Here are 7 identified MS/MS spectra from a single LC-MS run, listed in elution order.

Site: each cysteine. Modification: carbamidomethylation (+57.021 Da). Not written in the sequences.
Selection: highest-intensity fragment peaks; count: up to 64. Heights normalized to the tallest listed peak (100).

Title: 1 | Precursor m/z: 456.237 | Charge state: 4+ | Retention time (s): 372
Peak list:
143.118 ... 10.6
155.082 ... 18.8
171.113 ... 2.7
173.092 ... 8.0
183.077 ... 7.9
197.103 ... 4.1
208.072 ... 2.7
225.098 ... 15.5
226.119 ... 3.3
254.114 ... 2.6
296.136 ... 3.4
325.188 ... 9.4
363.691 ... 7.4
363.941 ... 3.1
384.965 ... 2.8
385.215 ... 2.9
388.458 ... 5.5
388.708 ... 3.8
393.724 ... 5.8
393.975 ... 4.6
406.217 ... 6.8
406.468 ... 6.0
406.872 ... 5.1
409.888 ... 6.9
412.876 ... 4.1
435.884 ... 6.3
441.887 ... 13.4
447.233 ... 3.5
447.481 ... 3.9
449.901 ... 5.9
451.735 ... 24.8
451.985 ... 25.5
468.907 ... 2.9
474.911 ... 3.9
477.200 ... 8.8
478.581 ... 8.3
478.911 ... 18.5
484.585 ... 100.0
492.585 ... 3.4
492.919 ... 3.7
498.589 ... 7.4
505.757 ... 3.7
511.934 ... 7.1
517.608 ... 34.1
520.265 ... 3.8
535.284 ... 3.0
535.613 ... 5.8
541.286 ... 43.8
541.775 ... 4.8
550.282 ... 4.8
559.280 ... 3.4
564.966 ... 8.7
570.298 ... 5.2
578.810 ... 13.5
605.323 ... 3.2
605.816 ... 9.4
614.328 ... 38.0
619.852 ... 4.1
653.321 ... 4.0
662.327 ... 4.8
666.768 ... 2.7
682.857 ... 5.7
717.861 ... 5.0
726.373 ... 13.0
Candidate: EAAVSHAGSMHRERRK, 0.99
Modifications: none
Calculated monoisotopic mass: 1820.9176 Da
Bonds covered: 8 of 15
Neutral mass: 1820.919 Da
Order not shown by the fragments: G8-R15
Interpreted peaks:
- internal AV-28, 143.118
- internal AV, 171.113
- a2, 173.092
- b2-18, 183.077
- internal SH-28, 197.103
- internal SH, 225.098
- b3-18, 254.114
- internal SHA, 296.136
- y13(4+), 388.458
- y13(4+) 13C, 388.708
- y14(4+), 406.217
- y14(4+) 13C, 406.468
- y10(3+), 409.888
- parent-18(4+), 451.735
- parent-17(4+), 451.985
- y12(3+), 484.585
- y13(3+), 517.608
- y14(3+), 541.286
- b15(3+), 559.280
- y15(3+), 564.966
- y9-17(2+), 570.298
- y9(2+), 578.810
- y10-18(2+), 605.323
- y10-17(2+), 605.816
- y10(2+), 614.328
- y11(2+), 682.857
- y12-17(2+), 717.861
- y12(2+), 726.373

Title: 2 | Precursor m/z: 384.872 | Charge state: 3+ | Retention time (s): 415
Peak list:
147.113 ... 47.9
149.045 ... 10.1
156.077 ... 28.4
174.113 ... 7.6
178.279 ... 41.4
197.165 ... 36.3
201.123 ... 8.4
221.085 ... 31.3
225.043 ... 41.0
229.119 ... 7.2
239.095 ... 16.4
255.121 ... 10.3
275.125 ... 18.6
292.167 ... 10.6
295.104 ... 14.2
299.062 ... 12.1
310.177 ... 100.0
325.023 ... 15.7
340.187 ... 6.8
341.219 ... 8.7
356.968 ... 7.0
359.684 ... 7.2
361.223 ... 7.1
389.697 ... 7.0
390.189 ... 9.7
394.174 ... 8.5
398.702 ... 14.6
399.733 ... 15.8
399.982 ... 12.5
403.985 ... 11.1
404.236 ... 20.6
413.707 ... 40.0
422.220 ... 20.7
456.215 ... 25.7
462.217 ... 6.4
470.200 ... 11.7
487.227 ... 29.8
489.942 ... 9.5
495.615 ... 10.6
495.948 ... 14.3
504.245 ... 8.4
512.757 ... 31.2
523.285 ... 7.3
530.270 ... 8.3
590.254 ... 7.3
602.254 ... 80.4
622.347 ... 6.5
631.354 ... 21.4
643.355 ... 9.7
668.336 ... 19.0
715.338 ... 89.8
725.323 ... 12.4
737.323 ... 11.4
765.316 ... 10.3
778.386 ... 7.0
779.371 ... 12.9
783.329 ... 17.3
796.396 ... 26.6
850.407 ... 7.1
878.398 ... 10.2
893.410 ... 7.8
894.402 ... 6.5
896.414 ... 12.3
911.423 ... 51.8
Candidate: KIDQSRDYK, 0.99
Modifications: none
Calculated monoisotopic mass: 1151.5935 Da
Bonds covered: 6 of 8
Neutral mass: 1151.594 Da
Order not shown by the fragments: S5-D7
Interpreted peaks:
- y1, 147.113
- y2-18, 292.167
- y2, 310.177
- b3-17, 340.187
- y6-18(2+), 389.697
- y6-17(2+), 390.189
- y6(2+), 398.702
- b7-17(2+), 413.707
- b7(2+), 422.220
- y7(2+), 456.215
- internal DQSR, 487.227
- y8-17(2+), 504.245
- y8(2+), 512.757
- y5, 668.336
- y6-18, 778.386
- y6-17, 779.371
- y6, 796.396
- y7-18, 893.410
- y7-17, 894.402
- y7, 911.423

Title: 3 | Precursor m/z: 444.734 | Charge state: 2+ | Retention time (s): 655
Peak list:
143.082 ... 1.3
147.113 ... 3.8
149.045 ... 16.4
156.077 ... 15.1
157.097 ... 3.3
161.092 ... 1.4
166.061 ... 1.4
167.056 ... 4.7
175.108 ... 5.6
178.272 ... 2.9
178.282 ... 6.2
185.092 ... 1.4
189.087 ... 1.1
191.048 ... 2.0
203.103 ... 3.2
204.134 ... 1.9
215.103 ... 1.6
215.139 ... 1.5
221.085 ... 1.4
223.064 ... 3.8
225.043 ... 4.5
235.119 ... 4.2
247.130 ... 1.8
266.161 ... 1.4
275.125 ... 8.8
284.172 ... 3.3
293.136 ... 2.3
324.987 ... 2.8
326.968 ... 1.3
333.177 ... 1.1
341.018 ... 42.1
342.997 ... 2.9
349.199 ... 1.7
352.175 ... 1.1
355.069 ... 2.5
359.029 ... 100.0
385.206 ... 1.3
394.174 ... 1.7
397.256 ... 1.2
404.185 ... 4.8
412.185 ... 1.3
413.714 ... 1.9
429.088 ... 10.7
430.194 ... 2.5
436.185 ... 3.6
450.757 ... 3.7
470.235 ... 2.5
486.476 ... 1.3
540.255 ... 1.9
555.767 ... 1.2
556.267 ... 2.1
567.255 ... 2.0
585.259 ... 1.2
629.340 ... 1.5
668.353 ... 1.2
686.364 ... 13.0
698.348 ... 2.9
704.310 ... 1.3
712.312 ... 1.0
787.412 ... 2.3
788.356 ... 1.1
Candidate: TTGTMIHK, 0.90
Modifications: none
Calculated monoisotopic mass: 887.4535 Da
Bonds covered: 6 of 7
Neutral mass: 887.453 Da
Order not shown by the fragments: T4-M5
Interpreted peaks:
- y1, 147.113
- a2, 175.108
- b2-18, 185.092
- b2, 203.103
- y2-18, 266.161
- y2, 284.172
- y7-18(2+), 385.206
- y3, 397.256
- y5, 629.340
- y6-18, 668.353
- y6, 686.364
- y7, 787.412

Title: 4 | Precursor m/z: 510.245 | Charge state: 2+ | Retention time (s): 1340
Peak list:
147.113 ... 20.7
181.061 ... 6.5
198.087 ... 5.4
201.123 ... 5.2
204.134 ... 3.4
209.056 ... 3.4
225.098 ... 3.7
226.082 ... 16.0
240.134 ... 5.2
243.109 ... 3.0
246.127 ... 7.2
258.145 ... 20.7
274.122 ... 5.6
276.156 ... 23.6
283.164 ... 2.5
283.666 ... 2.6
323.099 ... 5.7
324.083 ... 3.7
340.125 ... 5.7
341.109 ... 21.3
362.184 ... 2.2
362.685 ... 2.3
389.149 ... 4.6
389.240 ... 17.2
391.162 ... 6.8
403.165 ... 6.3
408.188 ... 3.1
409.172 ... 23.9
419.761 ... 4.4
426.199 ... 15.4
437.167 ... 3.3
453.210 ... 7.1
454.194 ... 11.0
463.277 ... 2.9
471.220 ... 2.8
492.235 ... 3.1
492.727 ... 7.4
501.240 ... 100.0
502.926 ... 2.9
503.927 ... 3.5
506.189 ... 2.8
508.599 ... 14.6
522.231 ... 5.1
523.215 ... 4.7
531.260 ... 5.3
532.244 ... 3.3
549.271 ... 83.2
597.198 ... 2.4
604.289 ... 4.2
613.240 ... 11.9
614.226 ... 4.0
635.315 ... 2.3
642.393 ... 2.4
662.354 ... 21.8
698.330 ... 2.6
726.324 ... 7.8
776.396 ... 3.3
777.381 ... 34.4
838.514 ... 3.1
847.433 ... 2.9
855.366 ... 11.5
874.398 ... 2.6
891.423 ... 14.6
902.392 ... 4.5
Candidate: QNDICIEK, 0.99
Modifications: only the fixed ones
Calculated monoisotopic mass: 1018.4753 Da
Bonds covered: 7 of 7
Neutral mass: 1018.475 Da
Order not shown by the fragments: none
Interpreted peaks:
- y1, 147.113
- b2-18, 225.098
- b2-17, 226.082
- b2, 243.109
- internal IC-28, 246.127
- y2-18, 258.145
- internal IC, 274.122
- y2, 276.156
- b3-18, 340.125
- b3-17, 341.109
- internal DIC, 389.149
- y3, 389.240
- internal CIE, 403.165
- b4-18, 453.210
- b4-17, 454.194
- b4, 471.220
- parent-18(2+), 501.240
- y4-18, 531.260
- y4-17, 532.244
- y4, 549.271
- b5-18, 613.240
- b5-17, 614.226
- y5, 662.354
- b6-18, 726.324
- y6, 777.381
- b7-18, 855.366
- y7-17, 874.398
- y7, 891.423

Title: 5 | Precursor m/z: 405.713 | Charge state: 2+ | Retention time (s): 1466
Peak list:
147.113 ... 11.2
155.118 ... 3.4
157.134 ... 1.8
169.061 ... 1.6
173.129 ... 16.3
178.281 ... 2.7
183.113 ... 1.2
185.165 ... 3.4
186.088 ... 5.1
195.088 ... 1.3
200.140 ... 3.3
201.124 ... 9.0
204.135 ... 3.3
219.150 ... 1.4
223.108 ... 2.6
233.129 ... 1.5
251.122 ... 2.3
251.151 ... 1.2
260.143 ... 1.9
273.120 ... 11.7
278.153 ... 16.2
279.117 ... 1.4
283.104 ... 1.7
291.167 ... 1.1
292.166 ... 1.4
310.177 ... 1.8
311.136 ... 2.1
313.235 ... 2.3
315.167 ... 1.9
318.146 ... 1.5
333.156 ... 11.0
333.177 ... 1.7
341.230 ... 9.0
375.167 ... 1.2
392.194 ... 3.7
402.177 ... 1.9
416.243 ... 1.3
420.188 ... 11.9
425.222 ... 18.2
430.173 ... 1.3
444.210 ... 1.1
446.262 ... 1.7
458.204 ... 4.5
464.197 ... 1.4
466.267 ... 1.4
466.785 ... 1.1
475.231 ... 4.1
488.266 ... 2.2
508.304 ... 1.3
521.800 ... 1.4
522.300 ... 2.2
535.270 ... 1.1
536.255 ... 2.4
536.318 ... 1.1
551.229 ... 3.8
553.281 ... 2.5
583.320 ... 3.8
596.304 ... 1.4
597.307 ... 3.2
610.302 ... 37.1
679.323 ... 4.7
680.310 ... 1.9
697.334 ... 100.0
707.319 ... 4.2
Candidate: LSGQFMK, 0.99
Modifications: none
Calculated monoisotopic mass: 809.4106 Da
Bonds covered: 6 of 6
Neutral mass: 809.411 Da
Order not shown by the fragments: none
Interpreted peaks:
- y1, 147.113
- a2, 173.129
- b2-18, 183.113
- internal GQ, 186.088
- b2, 201.124
- internal FM-28, 251.122
- y2-18, 260.143
- internal SGQ, 273.120
- y2, 278.153
- internal FM, 279.117
- internal GQF, 333.156
- internal SGQF, 420.188
- y3, 425.222
- internal GQFM, 464.197
- y4-18, 535.270
- y4-17, 536.255
- y4, 553.281
- y5, 610.302
- y6-18, 679.323
- y6-17, 680.310
- y6, 697.334

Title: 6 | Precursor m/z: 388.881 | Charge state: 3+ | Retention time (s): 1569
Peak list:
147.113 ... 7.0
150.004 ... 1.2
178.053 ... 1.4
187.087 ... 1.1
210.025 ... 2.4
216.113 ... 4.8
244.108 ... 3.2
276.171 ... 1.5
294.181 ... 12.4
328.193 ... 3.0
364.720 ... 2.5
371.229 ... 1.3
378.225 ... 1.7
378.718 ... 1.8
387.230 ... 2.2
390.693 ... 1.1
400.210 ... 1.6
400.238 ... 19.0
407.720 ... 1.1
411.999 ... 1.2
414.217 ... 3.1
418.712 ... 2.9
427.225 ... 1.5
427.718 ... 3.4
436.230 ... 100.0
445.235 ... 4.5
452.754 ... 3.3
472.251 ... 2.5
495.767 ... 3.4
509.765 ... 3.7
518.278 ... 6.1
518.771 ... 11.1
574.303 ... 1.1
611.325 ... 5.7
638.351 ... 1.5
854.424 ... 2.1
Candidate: GWRVRTDFK, 0.99
Modifications: none
Calculated monoisotopic mass: 1163.6200 Da
Bonds covered: 6 of 8
Neutral mass: 1163.621 Da
Order not shown by the fragments: G1-W2, V4-R5
Interpreted peaks:
- y1, 147.113
- a2, 216.113
- b2, 244.108
- y2-18, 276.171
- y2, 294.181
- b5(2+), 328.193
- b6(2+), 378.718
- b3, 400.210
- b7-18(2+), 427.225
- b7-17(2+), 427.718
- b7(2+), 436.230
- y7-17(2+), 452.754
- internal VRTD, 472.251
- b8(2+), 509.765
- b5-17, 638.351
- b7-17, 854.424

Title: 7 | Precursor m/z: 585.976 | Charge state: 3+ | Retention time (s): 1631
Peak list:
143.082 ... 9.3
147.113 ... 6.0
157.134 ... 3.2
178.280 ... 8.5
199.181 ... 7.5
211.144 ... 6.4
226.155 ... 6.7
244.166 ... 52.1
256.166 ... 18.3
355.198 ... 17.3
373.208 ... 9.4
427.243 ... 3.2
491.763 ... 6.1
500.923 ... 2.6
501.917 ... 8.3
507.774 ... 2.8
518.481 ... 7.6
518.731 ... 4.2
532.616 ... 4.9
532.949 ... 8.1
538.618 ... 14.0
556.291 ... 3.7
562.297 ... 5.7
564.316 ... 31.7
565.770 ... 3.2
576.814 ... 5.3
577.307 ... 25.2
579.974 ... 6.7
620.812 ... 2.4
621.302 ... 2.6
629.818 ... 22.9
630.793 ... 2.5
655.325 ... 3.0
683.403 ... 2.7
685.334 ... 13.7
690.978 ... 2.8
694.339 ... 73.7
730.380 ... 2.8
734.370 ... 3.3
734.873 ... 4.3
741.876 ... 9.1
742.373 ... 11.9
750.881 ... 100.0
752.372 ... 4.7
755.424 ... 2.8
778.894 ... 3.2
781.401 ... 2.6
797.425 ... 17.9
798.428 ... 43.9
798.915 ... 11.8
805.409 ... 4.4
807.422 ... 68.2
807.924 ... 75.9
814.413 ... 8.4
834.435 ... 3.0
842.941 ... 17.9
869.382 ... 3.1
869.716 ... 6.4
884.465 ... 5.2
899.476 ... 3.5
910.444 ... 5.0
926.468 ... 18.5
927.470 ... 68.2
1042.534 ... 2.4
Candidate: AALLEFEERERQHK, 0.99
Modifications: none
Calculated monoisotopic mass: 1754.9064 Da
Bonds covered: 8 of 13
Neutral mass: 1754.906 Da
Order not shown by the fragments: F6-E7, R9-H13
Interpreted peaks:
- b2, 143.082
- y1, 147.113
- b3, 256.166
- y6(2+), 427.243
- y7(2+), 491.763
- y11(3+), 500.923
- y12(3+), 538.618
- y13(3+), 562.297
- parent-18(3+), 579.974
- y9-18(2+), 620.812
- y9-17(2+), 621.302
- y9(2+), 629.818
- y10-18(2+), 685.334
- y10(2+), 694.339
- y11-18(2+), 741.876
- y11-17(2+), 742.373
- y11(2+), 750.881
- y12-17(2+), 798.915
- b13(2+), 805.409
- y12(2+), 807.422
- y12(2+) 13C, 807.924
- y13-17(2+), 834.435
- y13(2+), 842.941

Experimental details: Species in the dataset: Homo sapiens and Mus musculus. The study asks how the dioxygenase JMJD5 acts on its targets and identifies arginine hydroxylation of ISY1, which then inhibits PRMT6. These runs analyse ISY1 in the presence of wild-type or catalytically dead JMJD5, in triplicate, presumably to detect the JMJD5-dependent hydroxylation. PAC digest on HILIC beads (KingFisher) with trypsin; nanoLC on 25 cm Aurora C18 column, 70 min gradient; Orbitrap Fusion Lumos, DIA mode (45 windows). Experimental condition: genotype: JMJD5 wild type. Digestion protease: trypsin. Fragment spectra were generated by HCD and measured on Orbitrap Fusion Lumos.